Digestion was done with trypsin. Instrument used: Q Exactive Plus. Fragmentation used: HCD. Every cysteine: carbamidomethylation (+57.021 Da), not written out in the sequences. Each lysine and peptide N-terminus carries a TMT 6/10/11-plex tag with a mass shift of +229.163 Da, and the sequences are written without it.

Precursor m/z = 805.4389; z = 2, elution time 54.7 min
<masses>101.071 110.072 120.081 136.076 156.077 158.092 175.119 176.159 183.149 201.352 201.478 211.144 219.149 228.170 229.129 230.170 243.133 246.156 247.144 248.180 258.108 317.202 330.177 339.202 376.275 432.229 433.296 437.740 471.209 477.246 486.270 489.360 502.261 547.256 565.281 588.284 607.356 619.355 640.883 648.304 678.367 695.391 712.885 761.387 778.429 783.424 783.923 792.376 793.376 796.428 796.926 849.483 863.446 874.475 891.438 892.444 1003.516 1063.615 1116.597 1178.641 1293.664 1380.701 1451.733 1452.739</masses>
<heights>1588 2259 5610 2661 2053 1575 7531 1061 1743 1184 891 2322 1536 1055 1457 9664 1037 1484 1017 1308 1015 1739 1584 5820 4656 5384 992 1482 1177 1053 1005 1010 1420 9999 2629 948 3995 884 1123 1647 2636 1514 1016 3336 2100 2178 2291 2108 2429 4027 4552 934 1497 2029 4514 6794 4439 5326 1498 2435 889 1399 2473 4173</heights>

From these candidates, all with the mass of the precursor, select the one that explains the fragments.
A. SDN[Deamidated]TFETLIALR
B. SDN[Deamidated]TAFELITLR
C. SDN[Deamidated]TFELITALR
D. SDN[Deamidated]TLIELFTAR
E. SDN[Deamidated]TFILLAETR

Option D, SDN[Deamidated]TLIELFTAR. Matched b and y fragment ions: 8 for A, 8 for B, 8 for C, 15 for D and 8 for E.

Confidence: firm, 99%
Peaks accounted for:
547.26: b3
230.17: whole tag
175.12: y1
120.08: immonium F
432.23: b2
1063.62: y9
796.93: parent-NH3^2
1003.52: b7
796.43: parent-H2O^2
607.36: y5
761.39: b5
1178.64: y10
874.48: b6
317.20: b1
648.30: b4
330.18: y3-NH3
158.09: y1-NH3
1116.60: b8
246.16: y2
229.13: y2-NH3
477.25: y4-NH3
243.13: IE internal
849.48: y7
1293.66: y11